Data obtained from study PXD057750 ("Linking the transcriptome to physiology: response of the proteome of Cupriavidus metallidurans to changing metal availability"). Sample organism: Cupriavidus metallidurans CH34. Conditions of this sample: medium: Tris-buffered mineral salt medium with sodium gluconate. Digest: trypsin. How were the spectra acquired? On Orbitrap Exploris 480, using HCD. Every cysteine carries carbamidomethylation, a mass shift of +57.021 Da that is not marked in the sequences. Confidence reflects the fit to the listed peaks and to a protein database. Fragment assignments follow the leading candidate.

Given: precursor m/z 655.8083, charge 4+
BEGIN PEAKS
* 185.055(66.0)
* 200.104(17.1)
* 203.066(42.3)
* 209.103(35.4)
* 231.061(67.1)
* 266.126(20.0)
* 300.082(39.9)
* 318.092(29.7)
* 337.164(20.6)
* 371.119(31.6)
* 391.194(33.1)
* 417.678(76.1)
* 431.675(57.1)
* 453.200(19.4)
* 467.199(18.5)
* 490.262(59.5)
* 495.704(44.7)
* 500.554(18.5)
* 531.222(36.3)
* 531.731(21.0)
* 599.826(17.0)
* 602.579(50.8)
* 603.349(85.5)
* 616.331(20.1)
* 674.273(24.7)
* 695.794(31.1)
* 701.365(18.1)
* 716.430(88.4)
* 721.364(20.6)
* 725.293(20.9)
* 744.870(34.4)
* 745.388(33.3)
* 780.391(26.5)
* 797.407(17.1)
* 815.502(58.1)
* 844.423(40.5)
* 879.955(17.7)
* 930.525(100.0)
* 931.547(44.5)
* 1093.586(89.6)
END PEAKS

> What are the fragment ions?
mz,ion
391.194,y3 +SER
490.262,y4 +V
603.349,y5 +I
716.430,y6 +L
815.502,y7 +V
930.525,y8 +D
1093.586,y9 +Y
701.365,y13 2+
744.870,y14 2+ +S
780.391,y15 2+ +A
844.423,y17 2+ +GA
879.955,y18 2+ +A
231.061,b2 +DD
318.092,b3 +S
725.293,b8
431.675,b9 2+ +H
467.199,b10 2+ +A
495.704,b11 2+ +G
531.222,b12 2+ +A
695.794,b17 2+
602.579,b20 3+ +HYD
300.082,b3-H2O
371.119,b4-H2O
203.066,a2
200.104,internal AGA
209.103,internal AH
266.126,internal HAG
337.164,internal AHAG

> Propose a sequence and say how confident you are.
DDSAAHAGHAGAASGGGHYDVLIVSER, probability 0.99

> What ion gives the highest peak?
At m/z 930.525 the ion is y8, which denotes the last 8 residues (DVLIVSER), charge 1+.

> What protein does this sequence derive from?
Regulator of penicillin binding proteins and beta lactamase transcription (Morphogene) (bolA, Q1LM80), residues 25 to 51.